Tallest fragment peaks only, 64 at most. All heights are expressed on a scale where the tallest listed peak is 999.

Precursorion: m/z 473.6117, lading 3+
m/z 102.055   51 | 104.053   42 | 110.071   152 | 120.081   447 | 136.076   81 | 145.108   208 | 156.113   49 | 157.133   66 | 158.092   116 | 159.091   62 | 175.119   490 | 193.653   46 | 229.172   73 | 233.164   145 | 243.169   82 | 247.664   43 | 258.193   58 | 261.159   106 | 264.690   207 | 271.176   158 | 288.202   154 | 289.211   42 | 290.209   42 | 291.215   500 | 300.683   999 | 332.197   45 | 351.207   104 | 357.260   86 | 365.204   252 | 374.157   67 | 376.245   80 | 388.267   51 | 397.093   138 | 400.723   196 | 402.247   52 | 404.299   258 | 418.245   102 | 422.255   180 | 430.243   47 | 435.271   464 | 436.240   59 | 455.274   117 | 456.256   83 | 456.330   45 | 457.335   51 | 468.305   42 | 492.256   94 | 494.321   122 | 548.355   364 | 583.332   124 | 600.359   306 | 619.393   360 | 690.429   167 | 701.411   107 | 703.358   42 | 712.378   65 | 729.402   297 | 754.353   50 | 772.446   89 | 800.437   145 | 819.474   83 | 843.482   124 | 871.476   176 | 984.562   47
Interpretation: [iTRAQ4plex]-RLADEAALFLR
Chance of being right: 99%
Elemental formula: C61[13C]3H107N18[15N]O17
Calculated mass: 1417.8163 Da
Share of listed intensity explained: 68%
Bonds covered: 8 of 10
Taxon: Mus musculus
Observed mass: 1417.813 Da
Residues whose order the peaks leave open: R1-A3
Matched peaks: 102.055 -> Imm-E, 120.081 -> Imm-F, 145.108 -> whole tag, 158.092 -> y1-NH3, 175.119 -> y1, 233.164 -> internal LF-CO, 243.169 -> b3^2, 261.159 -> internal LF, 271.176 -> y2-NH3, 288.202 -> y2, 300.683 -> b4^2, 332.197 -> internal ALF, 365.204 -> b5^2, 400.723 -> b6^2, 418.245 -> y3-NH3, 435.271 -> y3, 436.240 -> b7^2, 457.335 -> a3, 468.305 -> b3-NH3, 548.355 -> y4, 583.332 -> b4-NH3, 600.359 -> b4, 619.393 -> y5, 690.429 -> y6, 701.411 -> a5, 712.378 -> b5-NH3, 729.402 -> b5, 772.446 -> a6, 800.437 -> b6, 819.474 -> y7, 843.482 -> a7, 871.476 -> b7, 984.562 -> b8

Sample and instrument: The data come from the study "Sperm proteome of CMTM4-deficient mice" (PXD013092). The sample was prepared from Mus musculus. Conditions of this sample: material: sperm; itraq mix: Cmtm4 knockout and wild type. Peptides were produced with trypsin as the protease. These spectra were measured on Q Exactive.